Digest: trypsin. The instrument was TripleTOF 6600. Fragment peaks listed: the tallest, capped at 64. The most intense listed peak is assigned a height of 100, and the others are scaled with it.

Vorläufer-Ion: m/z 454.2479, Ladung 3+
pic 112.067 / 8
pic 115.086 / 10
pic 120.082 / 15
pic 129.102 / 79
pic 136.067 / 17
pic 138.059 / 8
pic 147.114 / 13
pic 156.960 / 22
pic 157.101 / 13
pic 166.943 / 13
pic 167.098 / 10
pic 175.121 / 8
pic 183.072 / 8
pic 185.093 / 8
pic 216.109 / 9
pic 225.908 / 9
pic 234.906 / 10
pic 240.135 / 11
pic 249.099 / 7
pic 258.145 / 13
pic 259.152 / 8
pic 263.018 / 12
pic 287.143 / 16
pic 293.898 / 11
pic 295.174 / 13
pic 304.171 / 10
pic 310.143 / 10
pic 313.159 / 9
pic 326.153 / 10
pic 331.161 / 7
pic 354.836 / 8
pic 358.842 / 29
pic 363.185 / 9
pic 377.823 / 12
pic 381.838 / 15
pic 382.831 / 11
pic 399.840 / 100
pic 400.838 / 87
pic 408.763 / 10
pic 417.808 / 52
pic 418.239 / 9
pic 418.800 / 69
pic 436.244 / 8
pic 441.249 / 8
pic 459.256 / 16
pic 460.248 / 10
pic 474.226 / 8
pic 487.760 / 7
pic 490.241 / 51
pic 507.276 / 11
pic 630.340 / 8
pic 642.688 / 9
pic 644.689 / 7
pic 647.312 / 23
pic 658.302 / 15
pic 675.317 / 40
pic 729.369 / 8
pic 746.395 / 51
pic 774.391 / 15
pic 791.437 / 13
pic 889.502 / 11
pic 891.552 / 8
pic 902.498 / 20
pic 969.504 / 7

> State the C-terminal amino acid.
Lysine, written K.

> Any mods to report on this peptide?
No, there is none to report.

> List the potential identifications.
FRADQGVKPSQK 99%

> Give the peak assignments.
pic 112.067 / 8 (?)
pic 115.086 / 10 (?)
pic 120.082 / 15 (immonium F)
pic 129.102 / 79 (y1-H2O)
pic 136.067 / 17 (?)
pic 138.059 / 8 (?)
pic 147.114 / 13 (y1)
pic 156.960 / 22 (?)
pic 157.101 / 13 (?)
pic 166.943 / 13 (?)
pic 167.098 / 10 (?)
pic 175.121 / 8 (?)
pic 183.072 / 8 (?)
pic 185.093 / 8 (?)
pic 216.109 / 9 (?)
pic 225.908 / 9 (?)
pic 234.906 / 10 (?)
pic 240.135 / 11 (?)
pic 249.099 / 7 (?)
pic 258.145 / 13 (y2-NH3)
pic 259.152 / 8 (?)
pic 263.018 / 12 (?)
pic 287.143 / 16 (?)
pic 293.898 / 11 (?)
pic 295.174 / 13 (?)
pic 304.171 / 10 (b2)
pic 310.143 / 10 (?)
pic 313.159 / 9 (?)
pic 326.153 / 10 (?)
pic 331.161 / 7 (?)
pic 354.836 / 8 (?)
pic 358.842 / 29 (?)
pic 363.185 / 9 (?)
pic 377.823 / 12 (?)
pic 381.838 / 15 (?)
pic 382.831 / 11 (?)
pic 399.840 / 100 (?)
pic 400.838 / 87 (?)
pic 408.763 / 10 (?)
pic 417.808 / 52 (?)
pic 418.239 / 9 (?)
pic 418.800 / 69 (?)
pic 436.244 / 8 (?)
pic 441.249 / 8 (y4-H2O)
pic 459.256 / 16 (y4)
pic 460.248 / 10 (?)
pic 474.226 / 8 (?)
pic 487.760 / 7 (?)
pic 490.241 / 51 (b4)
pic 507.276 / 11 (?)
pic 630.340 / 8 (?)
pic 642.688 / 9 (?)
pic 644.689 / 7 (?)
pic 647.312 / 23 (?)
pic 658.302 / 15 (b6-NH3)
pic 675.317 / 40 (b6)
pic 729.369 / 8 (?)
pic 746.395 / 51 (a7)
pic 774.391 / 15 (b7)
pic 791.437 / 13 (?)
pic 889.502 / 11 (?)
pic 891.552 / 8 (?)
pic 902.498 / 20 (b8)
pic 969.504 / 7 (y9-NH3)

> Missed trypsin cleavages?
The count is 1, after R2.

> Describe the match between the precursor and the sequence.
A theoretical m/z of 454.2492 puts the error at -3.0 ppm.

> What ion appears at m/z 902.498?
The peak at m/z 902.498 comes from b8, that is, the first 8 residues (FRADQGVK), charge 1+.

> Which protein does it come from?
Valine--tRNA ligase (valS, Q8NN37), residues 769 to 780.